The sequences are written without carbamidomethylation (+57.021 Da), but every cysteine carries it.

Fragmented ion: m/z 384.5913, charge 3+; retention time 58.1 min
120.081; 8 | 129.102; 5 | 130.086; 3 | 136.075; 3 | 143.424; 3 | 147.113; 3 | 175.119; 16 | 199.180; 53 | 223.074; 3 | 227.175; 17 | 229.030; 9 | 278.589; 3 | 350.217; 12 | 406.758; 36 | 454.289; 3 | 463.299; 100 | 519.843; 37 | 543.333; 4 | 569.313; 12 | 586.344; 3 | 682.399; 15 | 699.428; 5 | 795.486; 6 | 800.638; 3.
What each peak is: 175.119 [y(1)], 199.180 [a(2)], 227.175 [b(2)], 350.217 [y(6)++], 406.758 [y(7)++], 454.289 [y(8)-H2O++], 463.299 [y(8)++], 519.843 [y(9)++], 569.313 [y(5)-NH3], 586.344 [y(5)], 682.399 [y(6)-NH3], 699.428 [y(6)], 795.486 [y(7)-NH3]
Peptide call: LLIIISRPAR [99%]
Modifications: none
Elemental formula: C53H98N16O12
Calculated mass: 1150.7550 Da
Error: -2.5 ppm
Matched intensity: 87%
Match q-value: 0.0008
Observed mass: 1150.752 Da

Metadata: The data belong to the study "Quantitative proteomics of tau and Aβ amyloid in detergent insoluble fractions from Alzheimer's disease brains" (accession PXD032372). The biological material was derived from Homo sapiens. Sample details: material: frontal cortex; clinical group: Alzheimer's disease. Proteins were proteolysed with trypsin. These are HCD spectra acquired on Orbitrap Eclipse.